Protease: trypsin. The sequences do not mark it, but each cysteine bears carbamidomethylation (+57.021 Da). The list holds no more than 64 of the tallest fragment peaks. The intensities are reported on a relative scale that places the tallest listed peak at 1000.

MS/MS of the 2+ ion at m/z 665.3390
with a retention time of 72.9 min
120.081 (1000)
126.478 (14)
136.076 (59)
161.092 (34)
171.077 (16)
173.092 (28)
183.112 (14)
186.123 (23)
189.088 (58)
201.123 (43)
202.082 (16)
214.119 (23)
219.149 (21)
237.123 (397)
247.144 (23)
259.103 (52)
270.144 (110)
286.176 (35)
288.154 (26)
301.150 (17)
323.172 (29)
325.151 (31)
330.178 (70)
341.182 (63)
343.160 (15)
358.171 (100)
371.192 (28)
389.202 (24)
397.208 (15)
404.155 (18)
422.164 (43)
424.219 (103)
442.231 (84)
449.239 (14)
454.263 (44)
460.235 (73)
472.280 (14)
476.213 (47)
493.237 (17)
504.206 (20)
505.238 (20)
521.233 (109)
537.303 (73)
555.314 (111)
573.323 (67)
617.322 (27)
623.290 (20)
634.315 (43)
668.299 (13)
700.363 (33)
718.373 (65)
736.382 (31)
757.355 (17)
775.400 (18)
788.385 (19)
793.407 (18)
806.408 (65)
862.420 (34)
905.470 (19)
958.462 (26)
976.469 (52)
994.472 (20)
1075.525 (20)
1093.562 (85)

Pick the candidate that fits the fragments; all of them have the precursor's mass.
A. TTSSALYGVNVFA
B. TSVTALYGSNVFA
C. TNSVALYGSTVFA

TSVTALYGSNVFA, choice B. Match counts for b and y ions: 3 for A, 11 for B and 4 for C.

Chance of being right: 99%
Peak identities:
237.123: y2
757.355: y7
189.088: b2
288.154: b3
389.202: b4
460.235: b5
573.323: b6
736.382: b7
793.407: b8
994.472: b10
1093.562: b11
171.077: b2-H2O
270.144: b3-H2O
371.192: b4-H2O
442.231: b5-H2O
555.314: b6-H2O
718.373: b7-H2O
775.400: b8-H2O
862.420: b9-H2O
976.469: b10-H2O
1075.525: b11-H2O
161.092: a2
173.092: int TA
183.112: int VT-H2O
186.123: int NV-CO
201.123: int VT
202.082: int SN
214.119: int NV
219.149: int VF-CO
247.144: int VF
259.103: int GSN
286.176: int TAL
301.150: int SNV
358.171: int GSNV
422.164: int YGSN
449.239: int TALY
120.081: F immonium
136.076: Y immonium